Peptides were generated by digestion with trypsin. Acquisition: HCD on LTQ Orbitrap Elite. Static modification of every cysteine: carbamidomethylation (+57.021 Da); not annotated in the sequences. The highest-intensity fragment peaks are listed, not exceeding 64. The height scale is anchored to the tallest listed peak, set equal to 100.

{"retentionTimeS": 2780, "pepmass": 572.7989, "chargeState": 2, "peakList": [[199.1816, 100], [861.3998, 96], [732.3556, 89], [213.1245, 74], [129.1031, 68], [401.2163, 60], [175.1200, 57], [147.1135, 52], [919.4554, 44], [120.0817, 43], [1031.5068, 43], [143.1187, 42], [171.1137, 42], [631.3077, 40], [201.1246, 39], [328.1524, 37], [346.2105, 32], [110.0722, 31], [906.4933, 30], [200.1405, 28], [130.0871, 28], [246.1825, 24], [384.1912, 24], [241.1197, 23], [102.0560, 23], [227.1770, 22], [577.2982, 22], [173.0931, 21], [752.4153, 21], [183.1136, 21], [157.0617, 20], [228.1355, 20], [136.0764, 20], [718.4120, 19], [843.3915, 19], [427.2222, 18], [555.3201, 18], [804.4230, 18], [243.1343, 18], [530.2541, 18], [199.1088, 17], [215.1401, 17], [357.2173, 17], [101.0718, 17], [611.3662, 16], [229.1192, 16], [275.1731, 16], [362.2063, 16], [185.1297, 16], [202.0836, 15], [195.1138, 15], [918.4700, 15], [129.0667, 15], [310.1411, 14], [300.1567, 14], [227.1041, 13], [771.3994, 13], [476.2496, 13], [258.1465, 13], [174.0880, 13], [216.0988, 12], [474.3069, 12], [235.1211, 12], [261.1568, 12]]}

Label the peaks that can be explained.
Imm-E	102.0560
a2	143.1187
b2	171.1137
y1	175.1200
int. GIE	300.1567
int. TEP-H2O	310.1411
int. TEP	328.1524
y3-NH3	384.1912
y3	401.2163
y4	530.2541
y5	631.3077
y6	732.3556
y7-H2O	843.3915
y7	861.3998
y9	1031.5068

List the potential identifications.
#1 LGIETTEPER [almost certain]

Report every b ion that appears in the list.
b2.

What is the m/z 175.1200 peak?
At m/z 175.1200: y1, corresponding to the last residue (R), charge 1+.